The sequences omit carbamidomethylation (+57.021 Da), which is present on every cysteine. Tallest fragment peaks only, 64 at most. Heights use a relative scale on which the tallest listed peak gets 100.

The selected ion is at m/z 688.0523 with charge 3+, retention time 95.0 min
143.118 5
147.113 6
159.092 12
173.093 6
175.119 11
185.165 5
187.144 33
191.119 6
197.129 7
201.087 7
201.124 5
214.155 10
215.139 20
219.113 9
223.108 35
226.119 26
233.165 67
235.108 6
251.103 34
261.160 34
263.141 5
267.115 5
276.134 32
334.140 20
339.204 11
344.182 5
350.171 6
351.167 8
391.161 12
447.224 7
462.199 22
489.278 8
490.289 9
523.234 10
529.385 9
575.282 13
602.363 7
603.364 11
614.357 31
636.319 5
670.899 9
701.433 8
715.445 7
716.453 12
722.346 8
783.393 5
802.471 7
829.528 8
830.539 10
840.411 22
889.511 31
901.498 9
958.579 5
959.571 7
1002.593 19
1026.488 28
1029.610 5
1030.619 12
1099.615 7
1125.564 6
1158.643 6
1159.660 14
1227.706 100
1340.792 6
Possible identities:
1. LFADFQIPQISTGDILRK, probability 0.99
Monoisotopic mass: 2061.1259 Da; Intensity explained: 44%; Cleavages seen: 9 of 17; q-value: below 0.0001; Organism: Myxococcus xanthus; Neutral mass: 2061.135 Da
Peak identities:
1227.706: y11
233.165: a2
261.160: b2
889.511: y8
614.357: y11 2+
462.199: int. ADFQ
334.140: int. FAD
1002.593: y9
391.161: int. DFQ
339.204: int. QIP
901.498: y16 2+
670.899: y12 2+
529.385: y4
701.433: y6
722.346: b6
447.224: b4
1340.792: y12
147.113: y1

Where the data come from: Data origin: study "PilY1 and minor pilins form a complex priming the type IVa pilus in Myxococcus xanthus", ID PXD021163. Derived from Myxococcus xanthus DK 1622. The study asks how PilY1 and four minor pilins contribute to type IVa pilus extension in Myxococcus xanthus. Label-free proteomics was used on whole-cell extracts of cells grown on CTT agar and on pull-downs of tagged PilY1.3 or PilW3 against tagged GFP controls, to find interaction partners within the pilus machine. Experimental condition: strain: DK1622 derivative. The sample was digested using trypsin. Mass spectrometer: Q Exactive.